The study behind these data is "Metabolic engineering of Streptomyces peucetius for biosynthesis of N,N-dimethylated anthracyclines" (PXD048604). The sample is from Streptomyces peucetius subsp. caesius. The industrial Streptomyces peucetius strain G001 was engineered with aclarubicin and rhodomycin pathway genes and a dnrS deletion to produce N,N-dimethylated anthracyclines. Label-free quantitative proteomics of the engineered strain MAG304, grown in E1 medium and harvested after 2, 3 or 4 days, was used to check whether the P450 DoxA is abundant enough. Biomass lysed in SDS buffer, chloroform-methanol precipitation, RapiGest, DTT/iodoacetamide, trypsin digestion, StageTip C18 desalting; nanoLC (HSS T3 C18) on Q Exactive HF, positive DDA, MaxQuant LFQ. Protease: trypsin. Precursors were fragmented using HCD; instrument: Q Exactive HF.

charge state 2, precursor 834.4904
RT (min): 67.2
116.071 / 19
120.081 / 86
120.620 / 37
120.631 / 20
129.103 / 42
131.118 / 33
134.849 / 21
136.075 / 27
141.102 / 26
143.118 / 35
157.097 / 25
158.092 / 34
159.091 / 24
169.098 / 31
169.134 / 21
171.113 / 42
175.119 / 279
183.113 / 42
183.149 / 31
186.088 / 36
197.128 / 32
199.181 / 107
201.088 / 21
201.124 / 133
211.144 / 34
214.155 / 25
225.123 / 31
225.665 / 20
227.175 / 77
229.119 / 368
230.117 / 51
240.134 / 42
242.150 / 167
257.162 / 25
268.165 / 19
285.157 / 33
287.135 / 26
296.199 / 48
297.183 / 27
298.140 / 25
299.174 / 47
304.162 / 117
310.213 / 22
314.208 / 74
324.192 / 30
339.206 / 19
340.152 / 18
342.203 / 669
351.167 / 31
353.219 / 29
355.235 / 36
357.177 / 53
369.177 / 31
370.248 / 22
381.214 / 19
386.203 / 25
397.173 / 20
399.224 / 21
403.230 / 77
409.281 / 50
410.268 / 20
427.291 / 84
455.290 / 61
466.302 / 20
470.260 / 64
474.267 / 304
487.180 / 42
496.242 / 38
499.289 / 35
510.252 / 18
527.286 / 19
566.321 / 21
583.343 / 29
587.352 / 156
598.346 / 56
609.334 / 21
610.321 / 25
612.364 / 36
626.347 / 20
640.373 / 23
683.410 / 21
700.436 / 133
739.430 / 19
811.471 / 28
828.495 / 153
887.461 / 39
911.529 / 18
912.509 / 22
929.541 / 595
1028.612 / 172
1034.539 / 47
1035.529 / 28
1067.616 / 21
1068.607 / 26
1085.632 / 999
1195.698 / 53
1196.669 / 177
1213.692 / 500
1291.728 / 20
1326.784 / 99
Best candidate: LDLLQGVTQLIAVER
How sure: 99%
Chemical formula: C74H130N20O23; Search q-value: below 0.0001; Observed mass: 1666.966 Da
Peak assignments: 175.119: y1+ | 304.162: y2+ | 403.230: y3+ | 474.267: y4+ | 587.352: y5+ | 700.436: y6+ | 828.495: y7+ | 929.541: y8+ | 1028.612: y9+ | 1085.632: y10+ | 1213.692: y11+ | 1326.784: y12+ | 229.119: b2+ | 342.203: b3+ | 455.290: b4+ | 583.343: b5+ | 640.373: b6+ | 739.430: b7+ | 158.092: y1-NH3+ | 287.135: y2-NH3+ | 386.203: y3-NH3+ | 683.410: y6-NH3+ | 811.471: y7-NH3+ | 911.529: y8-H2O+ | 912.509: y8-NH3+ | 1067.616: y10-H2O+ | 1068.607: y10-NH3+ | 1196.669: y11-NH3+ | 598.346: y11-H2O++ | 324.192: b3-H2O+ | 566.321: b5-NH3+ | 201.124: a2+ | 314.208: a3+ | 427.291: a4+ | 129.103: internal-GV-CO | 143.118: internal-AV-CO | 157.097: internal-GV | 171.113: internal-AV | 186.088: internal-QG | 199.181: internal-LL-CO | 214.155: internal-LQ-CO | 227.175: internal-LL | 242.150: internal-LQ | 285.157: internal-QGV | 299.174: internal-LQG | 355.235: internal-LLQ | 470.260: internal-DLLQ